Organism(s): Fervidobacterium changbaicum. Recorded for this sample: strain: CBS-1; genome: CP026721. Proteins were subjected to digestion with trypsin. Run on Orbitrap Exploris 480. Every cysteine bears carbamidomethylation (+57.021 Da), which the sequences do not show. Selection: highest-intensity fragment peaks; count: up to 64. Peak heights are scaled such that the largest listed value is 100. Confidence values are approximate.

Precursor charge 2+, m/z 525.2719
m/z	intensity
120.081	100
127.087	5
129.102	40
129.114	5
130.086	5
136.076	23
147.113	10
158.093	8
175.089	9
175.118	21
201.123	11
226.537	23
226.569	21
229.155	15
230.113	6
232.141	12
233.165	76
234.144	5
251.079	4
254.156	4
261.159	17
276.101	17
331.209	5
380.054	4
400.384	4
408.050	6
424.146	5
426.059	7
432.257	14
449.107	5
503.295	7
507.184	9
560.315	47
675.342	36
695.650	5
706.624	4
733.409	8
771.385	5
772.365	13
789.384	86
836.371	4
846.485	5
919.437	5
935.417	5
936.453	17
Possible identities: {"LFNDGATVGR": "99%"}
PTMs: none; Elemental formula: C45H72N14O15; Theoretical neutral mass: 1048.5302 Da; Precursor mass error: -0.9 ppm; Share of listed intensity explained: 65%; Backbone bonds with an ion: 9 of 9; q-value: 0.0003; Protein: phosphoenolpyruvate carboxykinase (ATP) (CBS1_06525, A0AAE5XC84); Protein positions: 75-84; Measured neutral mass: 1048.529 Da; Specificity: one end was not made by the enzyme
What each peak is:
- 175.118: y1 +R
- 232.141: y2 +G
- 331.209: y3 +V
- 432.257: y4 +T
- 503.295: y5 +A
- 560.315: y6 +G
- 675.342: y7 +D
- 789.384: y8 +N
- 936.453: y9 +F
- 261.159: b2 +LF
- 158.093: y1-NH3
- 772.365: y8-NH3
- 233.165: a2
- 201.123: int TV
- 230.113: int GAT
- 120.081: imm. F
- 129.114: imm. R